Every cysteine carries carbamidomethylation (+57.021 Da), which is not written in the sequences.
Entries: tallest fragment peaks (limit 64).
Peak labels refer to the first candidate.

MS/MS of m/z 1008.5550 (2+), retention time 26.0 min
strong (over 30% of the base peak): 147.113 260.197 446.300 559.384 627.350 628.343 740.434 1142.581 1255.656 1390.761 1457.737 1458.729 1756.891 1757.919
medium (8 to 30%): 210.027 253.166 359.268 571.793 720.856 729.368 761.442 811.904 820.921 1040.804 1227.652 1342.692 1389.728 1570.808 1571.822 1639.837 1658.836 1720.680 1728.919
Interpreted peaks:
| m/z | ion |
|---|---|
| 147.11 | y1 |
| 260.20 | y2 |
| 359.27 | y3 |
| 446.30 | y4 |
| 559.38 | y5 |
| 761.44 | y7 |
| 627.35 | b5 |
| 740.43 | b6 |
| 1142.58 | b10 |
| 571.79 | b10++ |
| 1255.66 | b11 |
| 628.34 | b11++ |
| 1342.69 | b12 |
| 1457.74 | b13 |
| 729.37 | b13++ |
| 1570.81 | b14 |
| 1756.89 | b16 |
| 1728.92 | y16-H2O |
| 253.17 | b2-NH3 |
| 720.86 | b13-NH3++ |
| 1639.84 | b15-H2O |
| 820.92 | b15-NH3++ |
| 1458.73 | b13 13C |
| 1571.82 | b14 13C |
First choice: LRELDLSSNNISDISVLK, probability 99%
Mods: none; Elemental formula: C86H150N24O31; Calculated monoisotopic mass: 2015.0899 Da; Share of listed intensity explained: 85%; Backbone bonds with an ion: 10 of 17; Neutral mass: 2015.095 Da

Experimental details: Proteolytic enzyme: trypsin. Recorded with HCD fragmentation (instrument: Q Exactive HF).